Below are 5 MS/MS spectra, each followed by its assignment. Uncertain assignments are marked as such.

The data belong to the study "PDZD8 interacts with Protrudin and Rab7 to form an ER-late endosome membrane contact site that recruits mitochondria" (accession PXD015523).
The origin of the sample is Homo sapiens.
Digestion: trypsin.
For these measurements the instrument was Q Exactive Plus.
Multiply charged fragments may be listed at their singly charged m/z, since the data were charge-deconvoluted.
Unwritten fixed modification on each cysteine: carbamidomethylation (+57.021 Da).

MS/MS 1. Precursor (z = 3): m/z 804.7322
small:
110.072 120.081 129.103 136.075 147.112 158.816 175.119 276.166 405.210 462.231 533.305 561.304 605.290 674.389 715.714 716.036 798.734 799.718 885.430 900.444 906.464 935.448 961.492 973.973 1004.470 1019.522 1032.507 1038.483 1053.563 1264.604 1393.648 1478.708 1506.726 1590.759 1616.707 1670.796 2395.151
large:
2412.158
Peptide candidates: {"[Gln->pyro-Glu]-QLIEFQHRNDELTSLAEETR": 0.90}
Elemental formula: C103H162N30O37 | Theoretical neutral mass: 2411.1717 Da | Mass error: +1.3 ppm | Observed mass: 2411.175 Da | Order not fixed by the main ion series: Q1-Q6, H7-D10, T13-L15, A16-E17
Annotation: 110.072 imm. H | 120.081 imm. F | 175.119 y1 | 276.166 y2 | 405.210 y3 | 605.290 y5 | 798.734 parent-H2O^3 | 906.464 y8 | 1019.522 y9 | 1264.604 b10 | 1393.648 b11 | 1506.726 b12 | 1590.759 b13-NH3 | 1670.796 y14

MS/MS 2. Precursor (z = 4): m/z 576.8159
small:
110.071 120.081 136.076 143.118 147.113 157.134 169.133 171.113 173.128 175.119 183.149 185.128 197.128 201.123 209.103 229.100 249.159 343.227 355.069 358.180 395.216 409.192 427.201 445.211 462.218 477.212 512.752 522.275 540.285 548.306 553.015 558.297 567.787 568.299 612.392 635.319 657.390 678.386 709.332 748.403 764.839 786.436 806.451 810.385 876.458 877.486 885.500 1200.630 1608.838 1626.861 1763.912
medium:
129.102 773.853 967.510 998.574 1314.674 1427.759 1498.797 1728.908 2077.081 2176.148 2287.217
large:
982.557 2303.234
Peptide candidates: {"KVAEIHQALNSDPTDVAALRR": 0.99}
Elemental formula: C98H166N32O32 | Theoretical neutral mass: 2303.2346 Da | Mass error: -0.0 ppm | Observed mass: 2303.234 Da | Order not fixed by the main ion series: A3-I5, S11-D12, P13-D15, V16-R20
Annotation: 110.071 imm. H | 175.119 y1 | 343.227 y6^2 | 395.216 b7-NH3^2 | 678.386 b6 | 806.451 b7 | 877.486 b8 | 998.574 y9 | 1200.630 y11 | 1314.674 y12 | 1427.759 y13 | 1498.797 y14 | 1608.838 y15-H2O | 1626.861 y15 | 1763.912 y16 | 2077.081 y19 | 2176.148 y20

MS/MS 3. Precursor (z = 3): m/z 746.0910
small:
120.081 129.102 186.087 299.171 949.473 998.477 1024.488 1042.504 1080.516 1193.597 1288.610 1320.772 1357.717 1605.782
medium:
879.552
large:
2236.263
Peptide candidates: {"VIMATNRIETLDPALIRPGR": 0.60, "other": 0.40}
Observed mass: 2235.251 Da
Annotation: 879.552 y8 | 1357.717 b12 | 2236.263 parent

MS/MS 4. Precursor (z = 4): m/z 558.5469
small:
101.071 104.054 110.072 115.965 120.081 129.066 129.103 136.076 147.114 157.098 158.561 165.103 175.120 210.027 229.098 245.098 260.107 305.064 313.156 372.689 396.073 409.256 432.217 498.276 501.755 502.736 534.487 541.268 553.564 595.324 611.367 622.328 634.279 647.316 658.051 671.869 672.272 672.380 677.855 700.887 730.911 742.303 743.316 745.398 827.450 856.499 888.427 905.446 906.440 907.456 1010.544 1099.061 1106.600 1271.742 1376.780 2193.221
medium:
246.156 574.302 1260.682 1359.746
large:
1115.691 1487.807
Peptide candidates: {"RNVQLNDVAHLVQPSQADAR": 0.99}
Elemental formula: C93H155N33O31 | Theoretical neutral mass: 2230.1567 Da | Mass error: +0.8 ppm | Observed mass: 2230.158 Da | Order not fixed by the main ion series: R1-Q4, N6-A9, S15-Q16, A17-D18
Annotation: 101.071 imm. Q | 110.072 imm. H | 175.120 y1 | 246.156 y2 | 372.689 y7^2 | 432.217 y4 | 498.276 b4 | 574.302 b10^2 | 611.367 b5 | 622.328 b11-NH3^2 | 647.316 y6 | 671.869 b12-NH3^2 | 827.450 b15-H2O^2 | 1010.544 b9 | 1260.682 b11 | 1359.746 b12 | 1487.807 b13

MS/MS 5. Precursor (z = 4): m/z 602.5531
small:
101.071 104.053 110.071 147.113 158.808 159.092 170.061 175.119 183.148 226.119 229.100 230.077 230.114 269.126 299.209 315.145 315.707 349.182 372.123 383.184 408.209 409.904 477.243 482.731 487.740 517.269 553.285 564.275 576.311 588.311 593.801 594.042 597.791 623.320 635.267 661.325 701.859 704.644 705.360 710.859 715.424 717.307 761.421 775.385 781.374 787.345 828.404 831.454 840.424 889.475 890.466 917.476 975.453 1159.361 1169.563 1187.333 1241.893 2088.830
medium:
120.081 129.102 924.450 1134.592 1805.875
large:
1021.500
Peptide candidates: {"KVAPQNDSFGTQLPPMHQQQR": 0.90}
Elemental formula: C103H163N33O32S | Theoretical neutral mass: 2406.1863 Da | Mass error: -1.2 ppm | Observed mass: 2406.183 Da | Order not fixed by the main ion series: K1-A3, P4-S8, G10-Q12, P15-Q20
Annotation: 101.071 imm. Q | 104.053 imm. M | 110.071 imm. H | 120.081 imm. F | 175.119 y1 | 226.119 internal-PQ | 229.100 internal-PM | 230.077 internal-ND | 230.114 internal-TQ | 299.209 b3 | 564.275 b11-H2O^2 | 623.320 y10-NH3^2 | 701.859 y12-H2O^2 | 710.859 y12^2 | 775.385 y13-H2O^2 | 840.424 b8 | 924.450 y7 | 1021.500 y8 | 1134.592 y9